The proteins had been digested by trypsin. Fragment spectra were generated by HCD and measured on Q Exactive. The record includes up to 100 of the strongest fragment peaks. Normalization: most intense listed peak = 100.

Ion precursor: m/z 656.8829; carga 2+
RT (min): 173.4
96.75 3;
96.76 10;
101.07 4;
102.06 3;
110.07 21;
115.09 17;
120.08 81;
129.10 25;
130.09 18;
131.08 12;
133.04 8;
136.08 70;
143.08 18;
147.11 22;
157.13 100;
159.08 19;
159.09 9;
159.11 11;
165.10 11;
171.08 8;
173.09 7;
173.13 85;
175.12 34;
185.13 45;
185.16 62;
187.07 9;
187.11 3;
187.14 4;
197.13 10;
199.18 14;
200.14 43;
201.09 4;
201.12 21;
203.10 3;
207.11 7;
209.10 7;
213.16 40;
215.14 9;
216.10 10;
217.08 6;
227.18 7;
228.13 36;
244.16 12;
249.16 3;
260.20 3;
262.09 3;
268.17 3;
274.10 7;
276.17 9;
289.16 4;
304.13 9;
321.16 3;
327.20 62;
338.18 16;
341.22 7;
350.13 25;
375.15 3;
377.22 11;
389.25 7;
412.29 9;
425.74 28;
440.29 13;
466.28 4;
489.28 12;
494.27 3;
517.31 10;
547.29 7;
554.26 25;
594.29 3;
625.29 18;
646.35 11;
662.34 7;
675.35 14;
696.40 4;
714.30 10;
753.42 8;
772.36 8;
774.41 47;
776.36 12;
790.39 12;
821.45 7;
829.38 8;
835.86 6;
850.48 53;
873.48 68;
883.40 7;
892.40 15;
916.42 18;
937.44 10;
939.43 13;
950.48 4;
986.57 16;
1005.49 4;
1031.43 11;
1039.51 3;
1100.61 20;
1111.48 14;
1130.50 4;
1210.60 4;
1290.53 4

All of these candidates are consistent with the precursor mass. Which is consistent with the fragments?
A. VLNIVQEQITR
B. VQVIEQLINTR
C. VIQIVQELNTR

(A)
How many b and y ions match? 12 for A, 7 for B and 5 for C.

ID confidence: confident, 99%
Explained peaks: y7 = 873.48, b3 = 327.20, a2 = 185.16, y6 = 774.41, b2 = 213.16, y1 = 175.12, y9 = 1100.61, y8 = 986.57, b4 = 440.29, y5 = 646.35, y4 = 517.31, y2 = 276.17, a4 = 412.29, internal-LNI = 341.22, y3 = 389.25, imm. Q = 101.07, imm. E = 102.06
Further peaks fit a co-eluting peptide: TGDTFDWTVNR (2+, m/z 656.30): b2 = 159.08, b3 = 274.10, y2 = 289.16, b4 = 375.15, y4 = 489.28, y5 = 675.35, y6 = 790.39